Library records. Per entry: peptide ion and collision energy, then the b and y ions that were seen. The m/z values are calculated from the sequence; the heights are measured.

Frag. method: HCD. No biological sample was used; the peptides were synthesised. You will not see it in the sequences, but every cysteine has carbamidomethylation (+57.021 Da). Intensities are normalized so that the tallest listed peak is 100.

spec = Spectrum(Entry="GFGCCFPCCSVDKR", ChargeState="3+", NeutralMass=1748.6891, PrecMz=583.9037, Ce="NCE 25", msms={773.307: (100, "y12++"), 664.781: (41, "y10++"), 511.231: (26, "y8++"), 584.766: (19, "y9++"), 205.097: (16, "b2"), 744.796: (15, "y11++"), 303.214: (10, "y2"), 1021.455: (10, "y8"), 262.119: (4, "b3"), 764.372: (3, "y6"), 152.111: (2, "y2++"), 175.119: (2, "y1"), 422.149: (2, "b4"), 462.705: (2, "y7++"), 604.341: (2, "y5"), 418.241: (1, "y3"), 582.180: (1, "b5"), 729.248: (1, "b6"), 924.403: (1, "y7"), 1168.524: (1, "y9")})

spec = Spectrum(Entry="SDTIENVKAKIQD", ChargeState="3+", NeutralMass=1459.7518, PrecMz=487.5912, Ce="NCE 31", msms={629.854: (100, "y11++"), 522.788: (61, "y9++"), 203.066: (59, "b2"), 579.330: (55, "y10++"), 702.414: (23, "y6"), 574.320: (21, "y5"), 687.367: (21, "y12++"), 801.483: (21, "y7"), 458.267: (16, "y8++"), 1044.568: (16, "y9"), 262.103: (12, "y2"), 304.114: (12, "b3"), 503.282: (10, "y4"), 915.526: (9, "y8"), 375.187: (6, "y3"), 134.045: (3, "y1")})

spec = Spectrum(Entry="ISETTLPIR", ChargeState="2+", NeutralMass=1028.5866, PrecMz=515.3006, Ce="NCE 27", msms={916.510: (100, "y8"), 700.435: (84, "y6"), 829.478: (79, "y7"), 385.256: (76, "y3"), 599.388: (60, "y5"), 201.123: (47, "b2"), 498.340: (36, "y4"), 175.119: (8, "y1"), 431.214: (7, "b4"), 330.166: (5, "b3"), 458.759: (4, "y8++"), 532.261: (4, "b5"), 288.203: (3, "y2"), 350.721: (2, "y6++"), 415.243: (2, "y7++"), 645.345: (2, "b6")})

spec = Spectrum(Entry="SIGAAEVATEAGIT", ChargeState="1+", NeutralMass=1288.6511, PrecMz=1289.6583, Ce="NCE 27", msms={1057.516: (100, "b12"), 628.330: (75, "b7"), 1000.495: (66, "b11"), 529.262: (62, "b6"), 699.367: (62, "b8"), 800.415: (56, "b9"), 929.457: (56, "b10"), 1170.600: (55, "b13"), 400.219: (19, "b5"), 662.336: (19, "y7"), 761.404: (12, "y8"), 329.182: (10, "b4"), 591.298: (9, "y6"), 258.145: (5, "b3"), 361.208: (5, "y4"), 1089.542: (4, "y12"), 490.251: (3, "y5")})

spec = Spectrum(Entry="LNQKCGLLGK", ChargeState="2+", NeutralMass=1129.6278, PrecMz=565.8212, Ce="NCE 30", msms={204.134: (100, "y2"), 647.354: (74, "y6"), 509.279: (45, "y9++"), 317.218: (42, "y3"), 484.288: (39, "b4"), 487.324: (26, "y5"), 147.113: (25, "y1"), 927.508: (24, "b8"), 814.424: (19, "b7"), 1017.551: (14, "y9"), 775.449: (12, "y7"), 430.302: (6, "y4"), 388.228: (5, "y7++"), 644.318: (4, "b5"), 701.340: (4, "b6"), 984.530: (4, "b9"), 452.258: (3, "y8++"), 244.166: (2, "y5++"), 407.716: (2, "b7++")})

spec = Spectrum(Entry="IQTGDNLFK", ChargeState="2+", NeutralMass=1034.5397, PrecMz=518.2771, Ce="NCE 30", msms={794.404: (100, "y7"), 242.150: (28, "b2"), 693.357: (18, "y6"), 294.181: (17, "y2"), 147.113: (10, "y1"), 521.308: (9, "y4"), 922.463: (9, "y8"), 407.265: (5, "y3"), 461.735: (4, "y8++"), 343.198: (2, "b3"), 636.335: (2, "y5"), 629.289: (1, "b6")})

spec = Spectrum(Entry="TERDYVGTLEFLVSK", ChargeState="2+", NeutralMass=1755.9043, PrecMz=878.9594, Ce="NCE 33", msms={234.145: (100, "y2"), 1164.553: (95, "b10"), 1311.622: (58, "b11"), 582.780: (56, "b10++"), 333.213: (44, "y3"), 1424.706: (44, "b12"), 147.113: (27, "y1"), 922.427: (26, "b8"), 1523.774: (23, "b13"), 1035.510: (22, "b9"), 656.314: (21, "b11++"), 446.297: (20, "y4"), 764.357: (19, "b6"), 518.259: (17, "b9++"), 593.366: (16, "y5"), 502.226: (11, "b4"), 461.717: (9, "b8++"), 993.562: (8, "y9"), 763.914: (7, "y13++"), 821.379: (7, "b7"), 387.199: (6, "b3"), 722.408: (6, "y6"), 665.289: (5, "b5"), 712.856: (5, "b12++"), 1610.806: (5, "b14"), 231.098: (3, "b2"), 835.492: (3, "y7"), 1092.630: (3, "y10"), 1255.693: (2, "y11"), 1370.720: (2, "y12")})

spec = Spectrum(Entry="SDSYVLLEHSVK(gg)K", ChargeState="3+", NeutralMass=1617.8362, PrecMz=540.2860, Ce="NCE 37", msms={203.066: (100, "b2"), 389.251: (68, "y2"), 575.351: (66, "y4"), 712.410: (64, "y5"), 534.314: (47, "y8++"), 954.537: (42, "y7"), 841.453: (41, "y6"), 356.709: (35, "y5++"), 477.772: (33, "y7++"), 1067.621: (33, "y8"), 147.113: (25, "y1"), 290.098: (24, "b3"), 488.319: (24, "y3"), 583.848: (24, "y9++"), 421.230: (13, "y6++"), 1166.689: (8, "y9"), 665.380: (7, "y10++"), 708.896: (7, "y11++"), 766.409: (3, "y12++"), 453.162: (2, "b4"), 552.230: (2, "b5")})

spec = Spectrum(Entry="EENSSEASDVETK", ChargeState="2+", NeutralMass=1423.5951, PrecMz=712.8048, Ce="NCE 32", msms={749.368: (100, "y7"), 965.442: (79, "y9"), 678.330: (73, "y6"), 878.410: (65, "y8"), 248.160: (50, "y2"), 1052.474: (43, "y10"), 377.203: (40, "y3"), 259.092: (39, "b2"), 476.271: (37, "y4"), 1166.517: (37, "y11"), 591.298: (22, "y5"), 147.113: (13, "y1"), 373.135: (12, "b3"), 460.167: (6, "b4"), 547.199: (2, "b5"), 648.284: (2, "y12++")})

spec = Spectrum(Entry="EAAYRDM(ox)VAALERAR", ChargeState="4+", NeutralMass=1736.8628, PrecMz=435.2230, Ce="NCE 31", msms={393.733: (100, "y7++"), 489.589: (91, "y12+++"), 513.268: (90, "y13+++"), 435.235: (83, "y11+++"), 358.214: (42, "y6++"), 443.267: (36, "y8++"), 175.119: (16, "y1"), 536.947: (12, "y14+++"), 201.632: (10, "y3++"), 574.298: (7, "y10++"), 322.696: (6, "y5++"), 201.087: (4, "b2"), 516.785: (4, "y9++"), 246.156: (3, "y2"), 266.154: (1, "y4++"), 402.257: (1, "y3"), 715.421: (1, "y6")})

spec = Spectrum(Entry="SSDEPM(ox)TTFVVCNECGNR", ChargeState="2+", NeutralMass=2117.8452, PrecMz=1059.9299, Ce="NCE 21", msms={850.863: (100, "y14++"), 1008.399: (31, "y8"), 909.330: (30, "y7"), 1254.535: (22, "y10"), 1107.467: (17, "y9"), 1111.461: (14, "b10"), 1210.530: (10, "b11"), 1355.583: (10, "y11"), 865.324: (9, "b8"), 915.384: (8, "y15++"), 1012.393: (8, "b9"), 749.299: (7, "y6"), 1456.631: (6, "y12"), 346.183: (4, "y3"), 506.214: (4, "y4"), 635.257: (4, "y5"), 663.229: (4, "b6"), 972.898: (4, "y16++"), 1700.719: (4, "y14"), 175.119: (3, "y1"), 764.277: (3, "b7"), 1370.560: (3, "b12"), 419.141: (2, "b4"), 1773.676: (2, "b15"), 290.098: (1, "b3")})

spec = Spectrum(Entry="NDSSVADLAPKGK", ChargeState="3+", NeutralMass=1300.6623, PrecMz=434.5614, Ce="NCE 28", msms={429.282: (100, "y4"), 799.467: (74, "y8"), 400.237: (58, "y8++"), 500.319: (48, "y5"), 728.430: (48, "y7"), 230.077: (41, "b2"), 536.803: (33, "y11++"), 449.771: (29, "y9++"), 613.403: (29, "y6"), 493.287: (22, "y10++"), 364.719: (17, "y7++"), 147.113: (13, "y1"), 594.317: (13, "y12++"), 204.134: (12, "y2"), 215.145: (11, "y4++"), 307.205: (9, "y6++"), 317.109: (8, "b3"), 898.536: (8, "y9"), 332.229: (4, "y3"), 689.274: (4, "b7"), 250.663: (3, "y5++")})

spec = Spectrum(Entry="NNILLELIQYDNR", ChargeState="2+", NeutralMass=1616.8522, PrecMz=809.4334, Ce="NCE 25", msms={342.177: (100, "b3"), 1276.690: (92, "y10"), 1163.605: (90, "y9"), 1050.521: (84, "y8"), 229.093: (70, "b2"), 695.311: (63, "y5"), 808.395: (63, "y6"), 921.479: (51, "y7"), 455.261: (46, "b4"), 567.252: (40, "y4"), 810.472: (27, "b7"), 697.388: (24, "b6"), 568.345: (19, "b5"), 289.162: (16, "y2"), 404.189: (14, "y3"), 1389.774: (13, "y11"), 923.556: (12, "b8"), 175.119: (3, "y1"), 1214.678: (3, "b10"), 638.848: (2, "y10++")})